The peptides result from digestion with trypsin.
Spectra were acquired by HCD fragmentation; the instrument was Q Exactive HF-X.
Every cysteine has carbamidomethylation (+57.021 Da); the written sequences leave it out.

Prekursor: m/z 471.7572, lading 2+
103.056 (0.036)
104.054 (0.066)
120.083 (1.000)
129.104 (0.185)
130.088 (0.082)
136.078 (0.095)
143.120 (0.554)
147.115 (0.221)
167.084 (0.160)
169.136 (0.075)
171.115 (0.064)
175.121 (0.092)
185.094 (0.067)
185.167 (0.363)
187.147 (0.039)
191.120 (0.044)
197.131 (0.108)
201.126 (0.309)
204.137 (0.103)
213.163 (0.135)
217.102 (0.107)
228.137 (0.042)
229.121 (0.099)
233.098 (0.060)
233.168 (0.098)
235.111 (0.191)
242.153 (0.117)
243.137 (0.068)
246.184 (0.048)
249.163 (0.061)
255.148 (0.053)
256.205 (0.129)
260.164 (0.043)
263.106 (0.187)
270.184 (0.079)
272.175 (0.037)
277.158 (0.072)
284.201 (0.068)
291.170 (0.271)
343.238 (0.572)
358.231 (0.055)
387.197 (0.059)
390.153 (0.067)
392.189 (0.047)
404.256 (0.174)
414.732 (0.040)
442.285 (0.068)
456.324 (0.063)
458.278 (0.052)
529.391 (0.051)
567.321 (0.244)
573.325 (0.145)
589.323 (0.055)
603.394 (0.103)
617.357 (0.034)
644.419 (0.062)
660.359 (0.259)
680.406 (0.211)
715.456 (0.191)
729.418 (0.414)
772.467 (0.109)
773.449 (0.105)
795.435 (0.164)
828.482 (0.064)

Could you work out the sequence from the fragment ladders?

Taking the precursor at m/z 471.7572 with its charge of 2+, we get a neutral mass of 941.500 Da.

For the y series, read from the C-terminus and start from water plus a proton (19.018):
y1 147.115: +128.097 = K
y2 204.137: +57.022 = G
y3 291.170: +87.033 = S
y4 404.256: +113.086 = L/I
y5 567.321: +163.065 = Y
y6 680.406: +113.085 = L/I
y7 795.435: +115.029 = D
Step from the last y ion to MH+: 147.07 = F

Calculated mass 941.486 Da; matched peptide FDIYLSGK. Caveat: nothing in these steps tells L from I.

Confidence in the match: very high, 99%
Annotation:
- y1, 147.115
- y2, 204.137
- y3, 291.170
- y4, 404.256
- y5, 567.321
- y6, 680.406
- y7, 795.435
- b2, 263.106
- y1-H2O, 129.104
- y1-NH3, 130.088
- a2, 235.111
- int(DIY), 392.189
- imm F, 120.083
- imm Y, 136.078
Likely interfering peptide: IVGVMGIPR [z=2] - y1 175.121, b2 213.163, b3 270.184, y2 272.175, y4 442.285, y5 573.325, y7 729.418, y8 828.482